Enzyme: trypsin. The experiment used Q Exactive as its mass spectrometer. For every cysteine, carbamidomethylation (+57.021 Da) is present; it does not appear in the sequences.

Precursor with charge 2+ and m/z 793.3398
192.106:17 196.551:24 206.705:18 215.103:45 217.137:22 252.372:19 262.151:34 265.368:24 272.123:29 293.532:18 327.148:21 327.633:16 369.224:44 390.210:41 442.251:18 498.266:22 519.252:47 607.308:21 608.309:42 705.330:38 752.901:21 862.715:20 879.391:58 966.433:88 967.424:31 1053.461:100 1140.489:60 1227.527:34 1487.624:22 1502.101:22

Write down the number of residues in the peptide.
The peptide has 15 residues.

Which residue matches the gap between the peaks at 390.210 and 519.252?
Between the peaks lies a gap of 129.042, matching glutamate (E), for which the residue mass is 129.043.

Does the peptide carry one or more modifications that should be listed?
No, there is none to report.

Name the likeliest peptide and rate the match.
VDGSSSSSSSWEQSR, secure, 99%

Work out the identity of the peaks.
215.103  b2
262.151  y2
272.123  b3
390.210  y3
519.252  y4
705.330  y5
879.391  y7
966.433  y8
1053.461  y9
1140.489  y10
1227.527  y11

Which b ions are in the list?
b2 and b3.

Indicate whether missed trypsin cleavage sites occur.
It has none.

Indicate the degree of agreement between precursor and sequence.
The deviation from the calculated m/z of 793.3399 is -0.1 ppm.